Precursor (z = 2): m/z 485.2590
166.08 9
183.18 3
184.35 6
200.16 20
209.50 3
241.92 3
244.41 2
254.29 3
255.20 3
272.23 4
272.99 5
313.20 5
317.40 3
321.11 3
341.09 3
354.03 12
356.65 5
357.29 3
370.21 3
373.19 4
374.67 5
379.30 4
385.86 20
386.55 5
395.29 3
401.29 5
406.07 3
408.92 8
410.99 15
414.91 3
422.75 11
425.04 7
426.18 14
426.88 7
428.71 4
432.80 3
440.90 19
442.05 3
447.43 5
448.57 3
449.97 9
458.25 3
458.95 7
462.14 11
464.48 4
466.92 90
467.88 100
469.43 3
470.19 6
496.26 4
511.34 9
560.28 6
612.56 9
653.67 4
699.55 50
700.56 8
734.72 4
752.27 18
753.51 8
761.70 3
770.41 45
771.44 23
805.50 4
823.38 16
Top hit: AQASTHGVAK
How sure: almost certain
Alternative assignments: none close
Modified residues: none; Molecular formula: C40H68N14O14; Calculated monoisotopic mass: 968.5039 Da; Error: -0.5 ppm; Intensity explained: 38%
Fragment assignments:
m/z 317.40: y3
m/z 511.34: y5
m/z 612.56: y6
m/z 699.55: y7
m/z 770.41: y8
m/z 385.86: y8^2+
m/z 449.97: y9^2+
m/z 200.16: b2
m/z 752.27: b8
m/z 823.38: b9
m/z 357.29: y4-NH3
m/z 440.90: y9-H2O^2+
m/z 183.18: b2-NH3
m/z 341.09: b4-NH3
m/z 805.50: b9-H2O
m/z 700.56: y7 M+1
m/z 771.44: y8 M+1

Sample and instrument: The study covers Bathymodiolus thermophilus and Bathymodiolus azoricus. Conditions of this sample: material: gill tissue. Digestion was done with trypsin. Fragment tolerance: 0.5 m/z.